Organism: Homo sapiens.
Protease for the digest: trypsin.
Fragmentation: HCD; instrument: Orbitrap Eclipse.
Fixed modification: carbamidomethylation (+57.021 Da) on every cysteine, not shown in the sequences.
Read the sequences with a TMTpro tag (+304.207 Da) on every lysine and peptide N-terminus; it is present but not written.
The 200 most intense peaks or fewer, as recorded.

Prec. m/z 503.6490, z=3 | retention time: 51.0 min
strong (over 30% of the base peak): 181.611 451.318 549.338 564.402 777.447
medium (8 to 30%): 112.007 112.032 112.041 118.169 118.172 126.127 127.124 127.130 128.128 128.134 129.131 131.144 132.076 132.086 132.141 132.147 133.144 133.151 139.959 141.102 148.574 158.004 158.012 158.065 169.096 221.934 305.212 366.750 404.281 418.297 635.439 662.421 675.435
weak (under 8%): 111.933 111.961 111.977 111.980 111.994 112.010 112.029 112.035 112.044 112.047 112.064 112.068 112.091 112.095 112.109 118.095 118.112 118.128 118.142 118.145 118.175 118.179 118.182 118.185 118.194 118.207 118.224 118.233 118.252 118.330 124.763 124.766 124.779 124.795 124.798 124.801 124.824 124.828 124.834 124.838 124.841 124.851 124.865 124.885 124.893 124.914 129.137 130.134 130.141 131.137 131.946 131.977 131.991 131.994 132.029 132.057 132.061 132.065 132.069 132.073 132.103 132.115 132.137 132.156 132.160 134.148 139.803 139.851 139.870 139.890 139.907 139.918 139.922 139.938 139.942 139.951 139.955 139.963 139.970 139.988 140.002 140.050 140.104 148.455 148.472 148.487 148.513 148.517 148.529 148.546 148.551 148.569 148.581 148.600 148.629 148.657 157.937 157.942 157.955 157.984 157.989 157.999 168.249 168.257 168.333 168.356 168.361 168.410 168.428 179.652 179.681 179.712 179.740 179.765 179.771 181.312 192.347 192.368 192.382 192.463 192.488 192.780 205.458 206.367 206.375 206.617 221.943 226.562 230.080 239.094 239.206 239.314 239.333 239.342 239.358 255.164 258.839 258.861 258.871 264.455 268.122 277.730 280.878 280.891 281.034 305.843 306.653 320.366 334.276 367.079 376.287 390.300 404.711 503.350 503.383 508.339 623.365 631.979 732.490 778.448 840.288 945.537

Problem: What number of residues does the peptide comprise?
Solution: 8 residues in total.

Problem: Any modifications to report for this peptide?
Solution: Negative.

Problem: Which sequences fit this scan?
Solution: LMIDPALK
Confidence: 99%

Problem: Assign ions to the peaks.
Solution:
  126.127 reporter ion
  127.124 reporter ion
  127.130 reporter ion
  128.128 reporter ion
  128.134 reporter ion
  129.131 reporter ion
  129.137 reporter ion
  130.134 reporter ion
  130.141 reporter ion
  131.137 reporter ion
  131.144 reporter ion
  132.137 reporter ion
  132.141 reporter ion
  132.147 reporter ion
  133.144 reporter ion
  133.151 reporter ion
  134.148 reporter ion
  305.212 whole tag
  366.750 y4++
  390.300 a1
  418.297 b1
  451.318 y1
  549.338 b2
  564.402 y2
  635.439 y3
  662.421 b3
  732.490 y4
  777.447 b4
  778.448 b4 iso1
  945.537 b6

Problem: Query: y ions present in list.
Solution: y1, y2, y3 and y4.

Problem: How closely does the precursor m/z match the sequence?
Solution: Against the calculated m/z of 503.6504, the error is -2.7 ppm.

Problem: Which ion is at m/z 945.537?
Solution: Peak m/z 945.537 -> b6: the first 6 residues (LMIDPA), charge 1+.

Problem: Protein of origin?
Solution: Histone-lysine N-methyltransferase SETD1B (SETD1B, Q9UPS6), residues 34 to 41.